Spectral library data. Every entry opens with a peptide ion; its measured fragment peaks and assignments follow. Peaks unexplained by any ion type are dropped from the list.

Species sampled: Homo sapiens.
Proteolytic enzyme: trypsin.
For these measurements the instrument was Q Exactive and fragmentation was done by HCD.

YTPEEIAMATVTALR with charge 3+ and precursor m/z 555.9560
136.076 = 30% Imm-Y
173.093 = 6% int(AT)
173.129 = 13% int(TV-CO)
175.090 = 6% int(AM-CO)
175.119 = 24% y1
199.108 = 18% int(TP)
201.125 = 8% int(TV)
203.086 = 6% int(AM)
227.103 = 34% int(PE)
237.124 = 46% a2
265.119 = 23% b2
271.177 = 12% y2-NH3
288.205 = 7% y2
328.153 = 6% int(TPE)
356.145 = 62% int(PEE)
359.240 = 24% y3
460.288 = 100% y4
469.230 = 23% int(PEEI)
540.268 = 17% int(PEEIA)
559.358 = 46% y5
620.258 = 6% b5
660.404 = 67% y6
671.307 = 8% int(PEEIAM)
713.430 = 12% y7-H2O
715.335 = 6% b6-H2O
731.442 = 46% y7
786.371 = 9% b7-H2O
804.380 = 10% b7
844.476 = 9% y8-H2O
862.481 = 21% y8
915.519 = 13% y9-H2O
933.518 = 20% y9
Conf.: 99%